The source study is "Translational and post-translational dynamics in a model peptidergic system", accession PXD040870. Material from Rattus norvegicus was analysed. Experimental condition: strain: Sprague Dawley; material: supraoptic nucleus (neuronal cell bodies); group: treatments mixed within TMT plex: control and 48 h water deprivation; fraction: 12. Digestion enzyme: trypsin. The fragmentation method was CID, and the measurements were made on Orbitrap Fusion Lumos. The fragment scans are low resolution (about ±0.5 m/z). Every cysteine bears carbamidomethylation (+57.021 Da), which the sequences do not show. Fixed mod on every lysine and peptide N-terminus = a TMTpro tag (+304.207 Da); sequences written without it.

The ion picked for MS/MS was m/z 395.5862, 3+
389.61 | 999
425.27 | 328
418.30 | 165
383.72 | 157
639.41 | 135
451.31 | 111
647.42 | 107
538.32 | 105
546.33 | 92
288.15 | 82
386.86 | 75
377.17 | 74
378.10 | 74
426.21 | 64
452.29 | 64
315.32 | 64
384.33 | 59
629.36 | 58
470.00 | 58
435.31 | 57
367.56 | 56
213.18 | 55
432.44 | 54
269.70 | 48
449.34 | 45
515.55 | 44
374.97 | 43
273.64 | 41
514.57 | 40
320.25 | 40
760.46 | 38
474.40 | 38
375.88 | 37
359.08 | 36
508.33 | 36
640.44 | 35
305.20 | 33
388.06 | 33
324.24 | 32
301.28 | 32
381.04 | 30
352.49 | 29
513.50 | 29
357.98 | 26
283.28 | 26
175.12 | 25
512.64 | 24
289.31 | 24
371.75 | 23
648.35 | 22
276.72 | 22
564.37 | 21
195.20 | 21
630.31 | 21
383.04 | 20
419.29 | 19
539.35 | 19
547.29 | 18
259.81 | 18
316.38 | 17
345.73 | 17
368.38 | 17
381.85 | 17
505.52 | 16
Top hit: LQTLHLR (near certain, 99%)
Mods: only the fixed ones | Backbone bonds with an ion: 6 of 6 | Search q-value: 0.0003 | Precursor neutral mass: 1183.737 Da
Fragment assignments: 175.12 = y1 | 288.15 = y2 | 425.27 = y3 | 538.32 = y4 | 269.70 = y4++ | 639.41 = y5 | 320.25 = y5++ | 384.33 = y6++ | 418.30 = b1 | 546.33 = b2 | 647.42 = b3 | 760.46 = b4 | 629.36 = b3-H2O | 389.61 = p-H2O+++ | 419.29 = b1 isotope | 426.21 = y3 isotope | 539.35 = y4 isotope | 547.29 = b2 isotope | 630.31 = b3-H2O isotope | 640.44 = y5 isotope | 648.35 = b3 isotope